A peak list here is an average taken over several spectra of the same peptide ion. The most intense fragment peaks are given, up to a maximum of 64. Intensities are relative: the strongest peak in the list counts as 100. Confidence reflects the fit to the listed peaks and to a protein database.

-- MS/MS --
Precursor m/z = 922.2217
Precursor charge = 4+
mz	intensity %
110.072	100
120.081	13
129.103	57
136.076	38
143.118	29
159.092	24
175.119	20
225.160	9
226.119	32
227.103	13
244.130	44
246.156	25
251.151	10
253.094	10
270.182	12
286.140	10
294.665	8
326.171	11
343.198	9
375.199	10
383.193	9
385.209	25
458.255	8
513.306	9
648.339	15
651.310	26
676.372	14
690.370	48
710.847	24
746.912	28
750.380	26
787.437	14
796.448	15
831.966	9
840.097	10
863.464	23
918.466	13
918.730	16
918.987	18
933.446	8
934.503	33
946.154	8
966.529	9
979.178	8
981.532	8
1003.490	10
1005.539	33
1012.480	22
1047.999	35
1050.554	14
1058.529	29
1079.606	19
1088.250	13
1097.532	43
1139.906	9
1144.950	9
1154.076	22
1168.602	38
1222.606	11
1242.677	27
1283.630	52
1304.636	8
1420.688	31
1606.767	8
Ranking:
1. VAVDKPEVAGLYHLVAGGTTTWHDYAALVFEEAR, 99%
Modifications: none
Molecular formula: C169H253N43O50
Matched intensity: 78%
Stretches of unproven order: V1-V3, P6-G10, G17-T21, F30-E31
Interpreted peaks: 110.072: Imm-H, 120.081: Imm-F, 136.076: Imm-Y, 143.118: a2, 159.092: Imm-W, 175.119: y1, 227.103: PE internal, 244.130: DK internal, 246.156: y2, 251.151: HL internal, 253.094: HD internal, 270.182: b3, 286.140: AVD internal, 326.171: PEV internal, 343.198: VDK internal, 375.199: y3, 385.209: b4, 513.306: b5, 651.310: y5, 690.370: b13^2+, 710.847: y12^2+, 746.912: b14^2+, 750.380: y6, 787.437: b15-18^2+, 796.448: b15^2+, 831.966: b16^2+, 840.097: b24^3+, 863.464: y7, 934.503: y8, 966.529: b10, 1005.539: y9, 1012.480: y18^2+, 1047.999: y19^2+, 1058.529: y29^3+, 1079.606: b11, 1097.532: y20^2+, 1154.076: y21^2+, 1168.602: y10, 1222.606: y22^2+, 1242.677: b12, 1283.630: y11, 1420.688: y12, 1606.767: y13

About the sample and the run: Species: Escherichia coli. These are HCD spectra.